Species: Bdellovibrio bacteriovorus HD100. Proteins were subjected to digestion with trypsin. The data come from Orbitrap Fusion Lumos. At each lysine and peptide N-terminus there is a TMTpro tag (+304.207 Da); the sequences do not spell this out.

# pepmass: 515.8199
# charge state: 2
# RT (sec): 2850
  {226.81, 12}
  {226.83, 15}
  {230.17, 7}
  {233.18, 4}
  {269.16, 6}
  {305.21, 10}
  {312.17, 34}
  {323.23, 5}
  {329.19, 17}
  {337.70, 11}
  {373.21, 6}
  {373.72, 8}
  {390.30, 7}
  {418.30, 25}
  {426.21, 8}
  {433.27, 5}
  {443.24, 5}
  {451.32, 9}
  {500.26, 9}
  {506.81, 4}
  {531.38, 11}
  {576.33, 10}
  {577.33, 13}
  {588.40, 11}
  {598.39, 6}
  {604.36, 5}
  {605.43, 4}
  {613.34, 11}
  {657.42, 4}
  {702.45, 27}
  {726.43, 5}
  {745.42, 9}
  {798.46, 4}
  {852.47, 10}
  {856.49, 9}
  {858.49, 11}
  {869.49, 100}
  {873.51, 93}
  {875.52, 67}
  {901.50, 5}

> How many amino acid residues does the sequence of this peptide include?
Peptide length = 7 residues.

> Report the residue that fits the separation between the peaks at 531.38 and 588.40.
The spacing comes out at 57.02. That corresponds to glycine (G), residue mass 57.02.

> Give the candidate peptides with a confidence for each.
LIGNPGR
ID confidence: good, 95%

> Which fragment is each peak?
  329.19 y(3)
  443.24 y(4)
  500.26 y(5)
  613.34 y(6)
  418.30 b(1)
  531.38 b(2)
  588.40 b(3)
  702.45 b(4)
  312.17 y(3)-17
  426.21 y(4)-17
  390.30 a(1)
  506.81 parent-18^2
  305.21 tag ion